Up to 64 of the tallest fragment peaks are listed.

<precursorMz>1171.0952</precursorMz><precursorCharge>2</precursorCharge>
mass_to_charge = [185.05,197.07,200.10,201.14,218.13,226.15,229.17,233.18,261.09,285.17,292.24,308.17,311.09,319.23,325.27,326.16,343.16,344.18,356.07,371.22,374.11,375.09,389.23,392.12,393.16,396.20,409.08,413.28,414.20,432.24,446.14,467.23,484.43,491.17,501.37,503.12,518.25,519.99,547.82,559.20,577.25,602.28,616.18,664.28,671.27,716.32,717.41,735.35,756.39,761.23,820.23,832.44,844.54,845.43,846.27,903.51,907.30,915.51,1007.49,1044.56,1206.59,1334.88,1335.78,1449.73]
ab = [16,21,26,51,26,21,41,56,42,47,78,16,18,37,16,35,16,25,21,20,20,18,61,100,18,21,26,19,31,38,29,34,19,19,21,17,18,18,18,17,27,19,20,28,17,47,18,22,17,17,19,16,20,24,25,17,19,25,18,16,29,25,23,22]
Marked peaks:
* 218.13 = y(2)
* 319.23 = y(3)
* 432.24 = y(4)
* 716.32 = y(7)
* 844.54 = y(8)
* 915.51 = y(9)
* 1206.59 = y(11)
* 1449.73 = y(14)
* 229.17 = b(2)
* 392.12 = b(3)
* 577.25 = b(5)
* 664.28 = b(6)
* 1007.49 = b(9)
* 200.10 = y(2)-H2O
* 414.20 = y(4)-H2O
* 374.11 = b(3)-H2O
* 503.12 = b(4)-NH3
* 559.20 = b(5)-H2O
* 201.14 = a(2)
* 735.35 = a(7)
* 393.16 = b(3) iso1
* 717.41 = y(7) iso1
Shortlist:
1. MPYKGSVEN(deam)GAYKAQGVQLTAK - 0.95
Modified residues: deamidation on N9; Mass error: -1.1 ppm; Explained intensity: 39%; Backbone bonds with an ion: 13 of 21; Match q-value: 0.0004; Source protein: Outer membrane protein A (ompA, P0A911); Protein positions: 82-103; Residues whose order the peaks leave open: M1-P2, K4-G5, V7-E8, G10-A11, Y12-K13, G16-Q18, A21-K22

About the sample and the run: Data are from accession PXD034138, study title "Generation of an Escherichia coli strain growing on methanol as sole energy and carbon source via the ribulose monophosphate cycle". The specimen is from Escherichia coli. Cell pellets were lysed in 8 M urea by sonication, then reduced (TCEP), alkylated (iodoacetamide) and digested with trypsin. Peptides were desalted on C18 and analysed by nanoLC (M-Class, C18) on an Orbitrap Fusion Lumos. Proteins were digested with trypsin. Instrument: Orbitrap Fusion Lumos. Low-resolution MS/MS; allow 0.5 m/z on fragment masses.